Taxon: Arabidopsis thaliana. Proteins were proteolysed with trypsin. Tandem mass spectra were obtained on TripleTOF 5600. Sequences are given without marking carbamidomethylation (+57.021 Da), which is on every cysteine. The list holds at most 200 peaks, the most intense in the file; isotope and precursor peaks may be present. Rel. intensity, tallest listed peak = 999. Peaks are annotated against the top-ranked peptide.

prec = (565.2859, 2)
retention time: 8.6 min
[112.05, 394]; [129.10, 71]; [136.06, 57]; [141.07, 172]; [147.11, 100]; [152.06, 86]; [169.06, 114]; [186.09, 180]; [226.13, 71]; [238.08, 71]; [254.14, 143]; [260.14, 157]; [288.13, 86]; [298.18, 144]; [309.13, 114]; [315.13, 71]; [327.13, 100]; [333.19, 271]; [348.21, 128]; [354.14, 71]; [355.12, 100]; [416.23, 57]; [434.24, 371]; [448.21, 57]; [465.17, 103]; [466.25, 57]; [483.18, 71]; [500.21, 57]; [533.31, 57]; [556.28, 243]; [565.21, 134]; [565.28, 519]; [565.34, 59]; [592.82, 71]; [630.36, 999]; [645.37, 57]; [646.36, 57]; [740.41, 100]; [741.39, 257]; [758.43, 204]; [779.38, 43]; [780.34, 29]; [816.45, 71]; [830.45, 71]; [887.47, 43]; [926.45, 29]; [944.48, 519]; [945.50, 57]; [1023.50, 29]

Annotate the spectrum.
- 129.10: y1-H2O
- 147.11: y1
- 169.06: b2-NH3
- 186.09: b2
- 260.14: TW-CO internal
- 288.13: TW internal
- 298.18: PVT internal
- 315.13: GEQ internal
- 333.19: y2
- 354.14: b4-H2O
- 355.12: b4-NH3
- 416.23: y3-H2O
- 434.24: y3
- 483.18: b5-NH3
- 500.21: b5
- 533.31: y4
- 556.28: prec-H2O++
- 565.28: prec++
- 630.36: y5
- 740.41: y6-H2O
- 741.39: y6-NH3
- 758.43: y6
- 779.38: b8-H2O
- 780.34: b8-NH3
- 887.47: y7
- 944.48: y8

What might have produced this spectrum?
{"ANGEQPVTWK": 0.99}

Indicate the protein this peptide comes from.
Glycerate dehydrogenase HPR, peroxisomal (HPR, Q9C9W5), residues 216 to 225 (not unique: other genes encoding it, 2).

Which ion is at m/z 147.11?
mz=147.11; ion=y1; description=the last residue (K), charge 1+

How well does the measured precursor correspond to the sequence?
Referenced to the computed m/z of 565.2855, the error is +0.8 ppm.

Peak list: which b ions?
b2 and b5.